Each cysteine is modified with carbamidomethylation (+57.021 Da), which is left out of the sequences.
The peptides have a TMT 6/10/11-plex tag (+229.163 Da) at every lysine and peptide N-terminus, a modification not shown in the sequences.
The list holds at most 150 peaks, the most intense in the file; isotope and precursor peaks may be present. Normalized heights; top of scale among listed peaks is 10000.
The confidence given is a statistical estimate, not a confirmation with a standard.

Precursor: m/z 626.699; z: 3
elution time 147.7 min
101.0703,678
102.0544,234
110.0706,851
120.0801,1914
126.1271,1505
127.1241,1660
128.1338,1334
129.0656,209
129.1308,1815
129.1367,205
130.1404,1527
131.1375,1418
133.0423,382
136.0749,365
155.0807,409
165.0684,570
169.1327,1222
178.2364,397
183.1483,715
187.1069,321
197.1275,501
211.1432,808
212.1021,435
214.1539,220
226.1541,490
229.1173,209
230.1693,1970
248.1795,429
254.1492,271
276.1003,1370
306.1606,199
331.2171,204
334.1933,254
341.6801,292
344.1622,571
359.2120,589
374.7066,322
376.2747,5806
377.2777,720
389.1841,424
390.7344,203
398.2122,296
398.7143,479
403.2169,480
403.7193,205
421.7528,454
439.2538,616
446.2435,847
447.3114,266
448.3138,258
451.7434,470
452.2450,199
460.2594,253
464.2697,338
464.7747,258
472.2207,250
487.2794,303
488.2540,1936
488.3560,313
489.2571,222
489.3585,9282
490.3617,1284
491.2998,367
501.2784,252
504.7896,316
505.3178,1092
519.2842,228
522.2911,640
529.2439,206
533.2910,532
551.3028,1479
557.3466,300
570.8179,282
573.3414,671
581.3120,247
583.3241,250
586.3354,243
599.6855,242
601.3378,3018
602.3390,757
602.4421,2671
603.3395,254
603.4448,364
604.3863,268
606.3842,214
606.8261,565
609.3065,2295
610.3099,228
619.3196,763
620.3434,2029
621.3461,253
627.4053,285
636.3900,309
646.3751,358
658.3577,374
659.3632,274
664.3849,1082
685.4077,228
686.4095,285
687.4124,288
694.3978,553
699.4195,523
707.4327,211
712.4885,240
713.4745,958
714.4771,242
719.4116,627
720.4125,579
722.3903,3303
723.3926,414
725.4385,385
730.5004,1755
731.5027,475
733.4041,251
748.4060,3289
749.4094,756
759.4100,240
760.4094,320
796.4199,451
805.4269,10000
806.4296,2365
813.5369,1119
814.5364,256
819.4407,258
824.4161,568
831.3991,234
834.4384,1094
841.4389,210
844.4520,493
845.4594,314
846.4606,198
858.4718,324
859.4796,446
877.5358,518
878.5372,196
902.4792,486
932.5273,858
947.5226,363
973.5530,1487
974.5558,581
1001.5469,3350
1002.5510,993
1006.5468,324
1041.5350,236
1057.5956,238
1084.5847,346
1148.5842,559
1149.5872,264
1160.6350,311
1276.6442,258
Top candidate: EEIFGPVM[Oxidation]QILK
Match probability: 99%
Close rivals: none close
PTMs: oxidation on M8
Chemical formula: C81[13C]8H146N16[15N]2O23S
Intensity explained: 64%
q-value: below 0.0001
Source protein: Aldehyde dehydrogenase domain-containing protein (ALDH2, A0ABI8ADG5)
Location: 415-426
Taxon: Felis catus
Assignments: immonium Q = 101.0703; immonium E = 102.0544; immonium F = 120.0801; tag reporter = 126.1271; tag reporter = 127.1241; tag reporter = 128.1338; tag reporter = 129.1308; tag reporter = 129.1367; tag reporter = 130.1404; tag reporter = 131.1375; int. GP = 155.0807; int. PV-CO = 169.1327; int. PV = 197.1275; tag ion = 230.1693; int. GPV = 254.1492; int. M[Oxidation]Q = 276.1003; a1 = 331.2171; int. PVM[Oxidation] = 344.1622; b1 = 359.2120; y1 = 376.2747; y1+i = 377.2777; int. M[Oxidation]QI = 389.1841; a2 = 460.2594; int. PVM[Oxidation]Q = 472.2207; b2 = 488.2540; b2+i = 489.2571; y2 = 489.3585; y2+i = 490.3617; a3 = 573.3414; b3-H2O = 583.3241; b3 = 601.3378; b3+i = 602.3390; y3 = 602.4421; b3+2i = 603.3395; y3+i = 603.4448; y4-H2O = 712.4885; y4-NH3 = 713.4745; y4-NH3+i = 714.4771; a4 = 720.4125; y4 = 730.5004; y4+i = 731.5027; b4 = 748.4060; b4+i = 749.4094; b5 = 805.4269; b5+i = 806.4296; y5-CH4SO = 813.5369; y5-CH4SO+i = 814.5364; y5 = 877.5358; y5+i = 878.5372; b6 = 902.4792; a7 = 973.5530; a7+i = 974.5558; b7 = 1001.5469; b7+i = 1002.5510; b8-CH4SO = 1084.5847; b8 = 1148.5842; b8+i = 1149.5872; b9 = 1276.6442

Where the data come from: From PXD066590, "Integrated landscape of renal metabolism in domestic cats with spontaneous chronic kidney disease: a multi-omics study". Source organism: Felis catus. Proteins were subjected to digestion with trypsin. The peptides were measured on Orbitrap Fusion Lumos.